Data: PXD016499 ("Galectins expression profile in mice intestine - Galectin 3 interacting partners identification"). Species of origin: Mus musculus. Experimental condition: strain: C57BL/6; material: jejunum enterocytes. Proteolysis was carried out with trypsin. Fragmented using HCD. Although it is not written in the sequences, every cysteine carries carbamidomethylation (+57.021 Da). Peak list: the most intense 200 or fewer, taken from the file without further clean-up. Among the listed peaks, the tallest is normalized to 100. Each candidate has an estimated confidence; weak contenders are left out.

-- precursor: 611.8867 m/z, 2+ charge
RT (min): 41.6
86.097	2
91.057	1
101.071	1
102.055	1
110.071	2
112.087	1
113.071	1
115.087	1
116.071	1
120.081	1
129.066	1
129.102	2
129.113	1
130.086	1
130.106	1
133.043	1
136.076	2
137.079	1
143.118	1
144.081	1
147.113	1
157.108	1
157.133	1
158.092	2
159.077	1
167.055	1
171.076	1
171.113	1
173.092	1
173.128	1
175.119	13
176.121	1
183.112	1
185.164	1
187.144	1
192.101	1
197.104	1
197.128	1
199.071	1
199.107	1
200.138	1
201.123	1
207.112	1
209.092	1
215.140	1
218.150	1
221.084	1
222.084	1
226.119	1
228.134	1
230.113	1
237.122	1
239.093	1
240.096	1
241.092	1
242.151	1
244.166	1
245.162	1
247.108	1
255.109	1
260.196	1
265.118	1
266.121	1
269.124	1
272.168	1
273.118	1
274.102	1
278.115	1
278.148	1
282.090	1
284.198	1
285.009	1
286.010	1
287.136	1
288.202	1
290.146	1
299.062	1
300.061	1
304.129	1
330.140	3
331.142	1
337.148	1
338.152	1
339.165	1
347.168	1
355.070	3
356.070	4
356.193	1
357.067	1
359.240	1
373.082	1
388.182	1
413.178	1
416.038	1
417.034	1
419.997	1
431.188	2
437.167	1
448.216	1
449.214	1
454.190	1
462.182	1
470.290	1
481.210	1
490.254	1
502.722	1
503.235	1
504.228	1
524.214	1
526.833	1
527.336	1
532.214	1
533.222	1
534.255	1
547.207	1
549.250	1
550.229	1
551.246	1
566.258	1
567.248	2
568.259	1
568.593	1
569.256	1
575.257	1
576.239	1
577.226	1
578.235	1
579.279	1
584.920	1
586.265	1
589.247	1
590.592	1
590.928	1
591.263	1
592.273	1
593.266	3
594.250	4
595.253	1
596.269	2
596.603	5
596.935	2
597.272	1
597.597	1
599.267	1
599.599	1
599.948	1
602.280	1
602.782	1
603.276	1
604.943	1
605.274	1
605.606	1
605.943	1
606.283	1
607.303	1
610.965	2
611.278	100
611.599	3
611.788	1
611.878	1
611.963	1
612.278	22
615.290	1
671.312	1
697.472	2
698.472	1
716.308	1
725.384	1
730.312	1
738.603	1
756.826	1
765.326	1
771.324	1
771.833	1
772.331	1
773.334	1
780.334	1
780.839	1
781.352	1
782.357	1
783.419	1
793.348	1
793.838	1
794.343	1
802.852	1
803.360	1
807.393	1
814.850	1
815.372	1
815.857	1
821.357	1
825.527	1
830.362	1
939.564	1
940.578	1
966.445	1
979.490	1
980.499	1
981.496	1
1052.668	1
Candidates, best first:
  AVLNQPLKAIR (very strong)
PTMs: none; Intensity explained: 11%; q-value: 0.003; Protein: SEC24 homolog D, COPII coat complex component (Sec24d, Q6NXL1); Protein positions: 796-806; Species: Mus musculus; Measured neutral mass: 1221.759 Da; Stretches of unproven order: A1-V2, P6-K8
Ion assignments:
mz,ion
86.097,imm L/I
101.071,imm Q
112.087,imm R-NH3
129.113,imm R
143.118,a2+
157.108,y1-H2O+
158.092,y1-NH3+
171.113,b2+
175.119,y1+
176.121,y1+ 13C
284.198,b3+
288.202,y2+
356.193,internal-LNQ
359.240,y3+
470.290,y8++
526.833,y9++
527.336,y9++ 13C
697.472,y6+
698.472,y6+ 13C
825.527,y7+